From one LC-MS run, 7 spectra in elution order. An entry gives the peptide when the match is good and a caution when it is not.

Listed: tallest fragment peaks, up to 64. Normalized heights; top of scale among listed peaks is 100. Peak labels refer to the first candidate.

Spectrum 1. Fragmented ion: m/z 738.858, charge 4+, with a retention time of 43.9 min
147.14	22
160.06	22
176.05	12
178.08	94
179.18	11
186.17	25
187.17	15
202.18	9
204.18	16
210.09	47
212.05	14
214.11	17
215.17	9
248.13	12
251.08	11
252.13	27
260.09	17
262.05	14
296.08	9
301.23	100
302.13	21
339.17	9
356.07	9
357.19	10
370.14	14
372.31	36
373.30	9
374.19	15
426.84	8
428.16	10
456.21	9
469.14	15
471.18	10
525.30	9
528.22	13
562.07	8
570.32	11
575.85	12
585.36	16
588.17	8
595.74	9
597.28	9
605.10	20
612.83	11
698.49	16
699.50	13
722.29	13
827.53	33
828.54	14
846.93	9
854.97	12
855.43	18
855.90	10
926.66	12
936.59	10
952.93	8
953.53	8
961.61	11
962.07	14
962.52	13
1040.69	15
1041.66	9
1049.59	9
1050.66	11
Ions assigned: 147.14 -> y1, 186.17 -> y2-18, 204.18 -> y2, 252.13 -> b2, 301.23 -> y3, 372.31 -> y4, 373.30 -> y4 M+1, 570.32 -> y11^2, 585.36 -> y6, 698.49 -> y7, 827.53 -> y8, 828.54 -> y8 M+1, 926.66 -> y9, 1040.69 -> y10, 1041.66 -> y10 M+1
Best candidate: NHKEEM[Carbamidomethyl]SQLTGQNSGDVNVEINVAPGK
Confidence: 35%
Other contenders: NHKE[Carbamidomethyl]EMSQLTGQNSGDVNVEINVAPGK 10%; NHKEE[Carbamidomethyl]MSQLTGQNSGDVNVEINVAPGK 10%; NHK[Carbamidomethyl]EEMSQLTGQNSGDVNVEINVAPGK 5%
The peaks do not settle the modification site.

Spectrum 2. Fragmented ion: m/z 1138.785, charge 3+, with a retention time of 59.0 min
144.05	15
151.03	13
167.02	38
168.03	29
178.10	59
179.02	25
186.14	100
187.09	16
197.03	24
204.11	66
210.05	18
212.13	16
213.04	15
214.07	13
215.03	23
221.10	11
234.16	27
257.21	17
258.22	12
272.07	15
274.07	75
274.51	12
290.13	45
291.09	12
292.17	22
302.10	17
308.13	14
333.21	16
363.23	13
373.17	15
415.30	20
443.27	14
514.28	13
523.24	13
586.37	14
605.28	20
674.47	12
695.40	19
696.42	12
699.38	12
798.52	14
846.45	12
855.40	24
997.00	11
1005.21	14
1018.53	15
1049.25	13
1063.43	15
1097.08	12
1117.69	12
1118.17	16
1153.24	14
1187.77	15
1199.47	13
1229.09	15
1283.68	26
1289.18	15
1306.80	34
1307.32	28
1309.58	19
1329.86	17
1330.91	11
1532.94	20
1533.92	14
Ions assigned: 167.02 -> y3^2, 186.14 -> b1, 234.16 -> y2, 257.21 -> a2, 333.21 -> y3, 443.27 -> a4, 586.37 -> b5, 695.40 -> y6, 699.38 -> b6, 798.52 -> b7, 855.40 -> y7, 1018.53 -> y8, 1049.25 -> y16^2, 1199.47 -> b19^2, 1229.09 -> y19^2
Best candidate: [Carbamidomethyl]-KVDADLVC[Carbamidomethyl]PDFC[Carbamidomethyl]C[Carbamidomethyl]GHC[Carbamidomethyl]YNQYC[Carbamidomethyl]C[Carbamidomethyl]SDVSK
Confidence: 30%
Other contenders: K[Carbamidomethyl]VDADLVC[Carbamidomethyl]PDFC[Carbamidomethyl]C[Carbamidomethyl]GHC[Carbamidomethyl]YNQYC[Carbamidomethyl]C[Carbamidomethyl]SDVSK 5%
The peaks do not settle the modification site.

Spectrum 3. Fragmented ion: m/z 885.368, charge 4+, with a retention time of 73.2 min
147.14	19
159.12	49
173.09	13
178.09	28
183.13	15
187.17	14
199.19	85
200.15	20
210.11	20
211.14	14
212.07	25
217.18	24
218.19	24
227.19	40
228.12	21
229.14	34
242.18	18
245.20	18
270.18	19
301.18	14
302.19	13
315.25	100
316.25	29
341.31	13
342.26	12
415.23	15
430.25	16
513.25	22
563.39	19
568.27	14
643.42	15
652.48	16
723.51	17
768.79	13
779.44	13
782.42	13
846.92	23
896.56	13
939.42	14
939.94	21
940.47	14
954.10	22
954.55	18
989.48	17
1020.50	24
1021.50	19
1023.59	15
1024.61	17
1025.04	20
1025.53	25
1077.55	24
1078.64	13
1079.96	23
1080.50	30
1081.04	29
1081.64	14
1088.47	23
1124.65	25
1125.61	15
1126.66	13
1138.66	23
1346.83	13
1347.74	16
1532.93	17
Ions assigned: 159.12 -> immonium W, 229.14 -> b5^2, 242.18 -> b2, 301.18 -> a3, 563.39 -> y5, 643.42 -> b6, 723.51 -> y6, 779.44 -> y12^2, 939.42 -> y14^2, 1020.50 -> b9, 1021.50 -> b9 M+1, 1024.61 -> y16^2, 1077.55 -> y8, 1078.64 -> y8 M+1, 1088.47 -> y17^2
Best candidate: LQSGAWGC[Carbamidomethyl]C[Carbamidomethyl]PFVQAVC[Carbamidomethyl]C[Carbamidomethyl]EDHVH[Carbamidomethyl]C[Carbamidomethyl]C[Carbamidomethyl]PSGFR
Confidence: 20%
Other contenders: LQSGAWGC[Carbamidomethyl]C[Carbamidomethyl]PFVQAVC[Carbamidomethyl]C[Carbamidomethyl]EDH[Carbamidomethyl]VHC[Carbamidomethyl]C[Carbamidomethyl]PSGFR 15%
The peaks do not settle the modification site.

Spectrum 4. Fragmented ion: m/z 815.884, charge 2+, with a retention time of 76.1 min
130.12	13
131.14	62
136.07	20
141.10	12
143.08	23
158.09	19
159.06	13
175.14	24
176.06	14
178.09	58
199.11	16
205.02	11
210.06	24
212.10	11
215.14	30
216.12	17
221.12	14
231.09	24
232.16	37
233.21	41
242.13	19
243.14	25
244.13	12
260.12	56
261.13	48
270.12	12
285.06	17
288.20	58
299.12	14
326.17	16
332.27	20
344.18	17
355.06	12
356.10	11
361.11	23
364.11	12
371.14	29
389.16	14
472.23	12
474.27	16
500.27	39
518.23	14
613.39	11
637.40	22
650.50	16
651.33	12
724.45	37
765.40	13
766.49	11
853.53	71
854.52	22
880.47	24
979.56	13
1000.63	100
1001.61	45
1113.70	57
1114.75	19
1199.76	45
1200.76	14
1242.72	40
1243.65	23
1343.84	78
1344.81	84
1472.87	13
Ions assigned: 131.14 -> a1, 136.07 -> immonium Y, 175.14 -> y1, 215.14 -> y2-17, 232.16 -> y2, 260.12 -> a2, 270.12 -> b2-18, 288.20 -> b2, 344.18 -> y3-17, 389.16 -> b3, 474.27 -> y4, 500.27 -> b4-18, 518.23 -> b4, 613.39 -> b5-18, 637.40 -> y5, 724.45 -> y6, 853.53 -> y7, 854.52 -> y7 M+1, 1000.63 -> y8, 1001.61 -> y8 M+1, 1113.70 -> y9, 1114.75 -> y9 M+1, 1242.72 -> y10, 1243.65 -> y10 M+1, 1343.84 -> y11, 1472.87 -> y12
Best candidate: [Carbamidomethyl]-TETELFESYIEGR
Confidence: 75%

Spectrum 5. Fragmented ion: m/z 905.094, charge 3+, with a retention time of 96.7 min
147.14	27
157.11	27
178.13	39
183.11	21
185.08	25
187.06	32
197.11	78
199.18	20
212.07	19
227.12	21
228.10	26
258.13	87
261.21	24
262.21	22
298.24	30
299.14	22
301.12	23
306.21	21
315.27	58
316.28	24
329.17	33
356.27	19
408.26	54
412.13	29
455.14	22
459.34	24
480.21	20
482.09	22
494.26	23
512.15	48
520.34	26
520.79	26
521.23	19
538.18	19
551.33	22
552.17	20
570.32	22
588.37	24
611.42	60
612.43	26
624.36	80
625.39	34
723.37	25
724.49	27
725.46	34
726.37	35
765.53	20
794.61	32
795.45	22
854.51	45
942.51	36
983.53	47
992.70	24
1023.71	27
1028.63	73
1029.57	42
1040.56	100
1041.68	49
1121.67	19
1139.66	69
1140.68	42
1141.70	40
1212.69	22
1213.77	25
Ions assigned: 147.14 -> y1, 261.21 -> y2, 408.26 -> y3, 520.34 -> y4-17, 624.36 -> y5, 625.39 -> y5 M+1, 723.37 -> y6, 794.61 -> y7, 942.51 -> y17^2, 1028.63 -> y9, 1029.57 -> y9 M+1, 1141.70 -> y10, 1212.69 -> y11
Best candidate: GLMEADVNEEGVQEALSFAVSEFNK
Confidence: 90%

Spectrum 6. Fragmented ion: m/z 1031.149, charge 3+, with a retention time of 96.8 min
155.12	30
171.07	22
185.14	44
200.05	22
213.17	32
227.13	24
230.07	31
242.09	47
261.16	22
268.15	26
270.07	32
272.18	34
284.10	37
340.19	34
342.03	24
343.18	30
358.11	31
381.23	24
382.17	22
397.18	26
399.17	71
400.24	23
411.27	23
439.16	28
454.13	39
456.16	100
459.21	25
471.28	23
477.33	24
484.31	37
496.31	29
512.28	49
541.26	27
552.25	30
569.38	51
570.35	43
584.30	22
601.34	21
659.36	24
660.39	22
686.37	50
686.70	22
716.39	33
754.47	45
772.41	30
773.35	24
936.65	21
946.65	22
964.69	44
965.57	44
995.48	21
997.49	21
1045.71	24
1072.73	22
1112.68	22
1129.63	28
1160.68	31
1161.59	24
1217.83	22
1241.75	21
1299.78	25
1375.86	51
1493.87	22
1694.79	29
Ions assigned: 185.14 -> a2, 200.05 -> y2-18 or b4^2, 213.17 -> b2, 342.03 -> b3, 381.23 -> b4-18, 399.17 -> b4, 400.24 -> b4 M+1, 459.21 -> y5-18, 477.33 -> y5, 512.28 -> b5, 584.30 -> y16^3, 659.36 -> b6, 754.47 -> b7-18, 772.41 -> b7, 995.48 -> b18^2, 997.49 -> b9-18, 1129.63 -> b10, 1160.68 -> y21^2, 1375.86 -> y25^2
Best candidate: DPEGLFLQDNIVAEFSVDENGH[Carbamidomethyl]MSATAK
Confidence: 10%
Other contenders: DPEGLFLQDNIVAEFSVDENGHM[Carbamidomethyl]SATAK 10%; [Carbamidomethyl]-DPEGLFLQDNIVAEFSVDENGHMSATAK 5%
The peaks do not settle the modification site.

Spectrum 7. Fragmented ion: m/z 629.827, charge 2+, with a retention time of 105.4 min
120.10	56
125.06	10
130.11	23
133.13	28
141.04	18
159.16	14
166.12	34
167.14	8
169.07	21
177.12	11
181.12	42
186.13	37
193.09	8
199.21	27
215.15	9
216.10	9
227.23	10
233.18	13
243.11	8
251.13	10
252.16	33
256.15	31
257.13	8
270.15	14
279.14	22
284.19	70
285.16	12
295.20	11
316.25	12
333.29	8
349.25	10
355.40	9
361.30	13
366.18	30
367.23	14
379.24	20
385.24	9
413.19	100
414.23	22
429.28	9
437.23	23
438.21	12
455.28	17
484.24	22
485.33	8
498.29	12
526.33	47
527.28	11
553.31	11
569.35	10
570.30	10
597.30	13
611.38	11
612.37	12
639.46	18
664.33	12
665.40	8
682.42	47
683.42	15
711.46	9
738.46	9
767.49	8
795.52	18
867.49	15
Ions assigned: 120.10 -> immonium F, 159.16 -> immonium W, 166.12 -> y1, 169.07 -> b2-17, 186.13 -> b2, 279.14 -> y2, 366.18 -> b4-18, 437.23 -> b5-18, 455.28 -> b5, 738.46 -> b7, 867.49 -> b8
Best candidate: ANPTAPWELIF
Confidence: 99%

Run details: Digestion protease: trypsin. Fragmentation = HCD. Fragments were measured at unit resolution, so match them within 0.5 m/z.